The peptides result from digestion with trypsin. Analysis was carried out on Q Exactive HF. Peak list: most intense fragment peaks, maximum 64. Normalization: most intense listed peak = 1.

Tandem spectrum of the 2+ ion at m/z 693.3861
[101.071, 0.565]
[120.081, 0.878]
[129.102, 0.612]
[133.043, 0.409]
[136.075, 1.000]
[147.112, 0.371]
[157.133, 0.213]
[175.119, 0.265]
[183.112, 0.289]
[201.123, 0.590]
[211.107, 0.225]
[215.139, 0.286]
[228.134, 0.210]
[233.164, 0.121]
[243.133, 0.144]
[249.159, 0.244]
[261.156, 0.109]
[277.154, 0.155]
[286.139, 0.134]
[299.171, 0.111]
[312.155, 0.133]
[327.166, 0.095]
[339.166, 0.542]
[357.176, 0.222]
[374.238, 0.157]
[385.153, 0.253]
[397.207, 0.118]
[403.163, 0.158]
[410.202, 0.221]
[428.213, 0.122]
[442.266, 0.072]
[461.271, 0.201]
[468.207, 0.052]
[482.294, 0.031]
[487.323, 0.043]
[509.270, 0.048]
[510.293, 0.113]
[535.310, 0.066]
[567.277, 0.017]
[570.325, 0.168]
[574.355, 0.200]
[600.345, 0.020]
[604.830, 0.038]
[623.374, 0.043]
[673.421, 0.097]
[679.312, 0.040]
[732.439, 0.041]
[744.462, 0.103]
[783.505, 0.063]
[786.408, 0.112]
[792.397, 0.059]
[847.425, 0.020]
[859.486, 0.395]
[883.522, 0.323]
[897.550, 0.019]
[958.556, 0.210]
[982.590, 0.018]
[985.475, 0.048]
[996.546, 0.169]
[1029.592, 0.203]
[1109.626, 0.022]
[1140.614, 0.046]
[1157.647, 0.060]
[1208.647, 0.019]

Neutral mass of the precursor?
From (m/z − 1.00728) × 2 we get 1384.758 Da.

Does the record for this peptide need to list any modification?
Negative.

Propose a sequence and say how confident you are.
1) EVQAVDAVLSNIK [99%]

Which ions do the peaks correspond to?
147.112 [y1 +K] | 374.238 [y3 +NI] | 461.271 [y4 +S] | 574.355 [y5 +L] | 673.421 [y6 +V] | 744.462 [y7 +A] | 859.486 [y8 +D] | 958.556 [y9 +V] | 1029.592 [y10 +A] | 1157.647 [y11 +Q] | 357.176 [b3 +EVQ] | 428.213 [b4 +A] | 129.102 [y1-H2O] | 1140.614 [y11-NH3] | 570.325 [y11-H2O^2] | 211.107 [b2-H2O] | 339.166 [b3-H2O] | 410.202 [b4-H2O] | 509.270 [b5-H2O] | 201.123 [a2] | 286.139 [internal AVD] | 299.171 [internal VQA] | 101.071 [Q immonium]

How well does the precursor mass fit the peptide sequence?
m/z (calc) = 693.3854; error = +1.0 ppm.

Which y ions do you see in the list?
y1, y3, y4, y5, y6, y7, y8, y9, y10 and y11.

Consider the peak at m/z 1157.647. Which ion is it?
The ion y11 gives the peak at m/z 1157.647; it corresponds to the last 11 residues (QAVDAVLSNIK), charge 1+.

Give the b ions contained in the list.
b3 and b4.